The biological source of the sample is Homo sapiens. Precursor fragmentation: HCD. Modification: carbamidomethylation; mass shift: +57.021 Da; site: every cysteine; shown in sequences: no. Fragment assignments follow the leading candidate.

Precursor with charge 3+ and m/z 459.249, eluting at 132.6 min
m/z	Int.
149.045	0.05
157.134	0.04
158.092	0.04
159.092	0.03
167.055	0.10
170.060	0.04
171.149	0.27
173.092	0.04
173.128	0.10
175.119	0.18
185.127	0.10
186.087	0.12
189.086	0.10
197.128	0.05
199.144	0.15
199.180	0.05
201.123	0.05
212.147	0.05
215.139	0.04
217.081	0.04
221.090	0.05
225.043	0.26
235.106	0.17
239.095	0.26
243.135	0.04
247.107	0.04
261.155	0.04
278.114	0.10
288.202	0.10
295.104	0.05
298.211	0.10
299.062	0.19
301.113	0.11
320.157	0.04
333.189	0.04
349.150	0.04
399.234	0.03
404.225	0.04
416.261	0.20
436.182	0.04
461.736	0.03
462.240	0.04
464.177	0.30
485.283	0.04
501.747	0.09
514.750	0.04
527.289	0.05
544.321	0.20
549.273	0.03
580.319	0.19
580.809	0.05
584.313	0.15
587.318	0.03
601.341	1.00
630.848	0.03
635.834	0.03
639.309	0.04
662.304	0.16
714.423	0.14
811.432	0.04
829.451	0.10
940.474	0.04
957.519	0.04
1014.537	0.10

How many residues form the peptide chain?
The peptide is 13 residues long.

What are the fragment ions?
y(1): 175.119
y(2): 288.202
y(3): 416.261
y(4): 544.321
y(5): 601.341
y(6): 714.423
y(7): 829.451
y(9): 957.519
y(10): 1014.537
b(2): 199.144
b(7): 662.304
y(1)-NH3: 158.092
y(3)-NH3: 399.234
y(4)-NH3: 527.289
y(5)-NH3: 584.313
y(7)-H2O: 811.432
y(9)-NH3: 940.474
a(2): 171.149
internal GQ: 186.087
internal YG: 221.090
internal YGG: 278.114
internal GGAD: 301.113
internal VYG: 320.157
internal YGGA: 349.150

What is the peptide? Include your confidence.
VVYGGADIGQQIR
Conf.: 99%

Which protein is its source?
ATP-dependent RNA helicase DDX3X (DDX3X, O00571), residues 299 to 311 (shared; other genes: 1).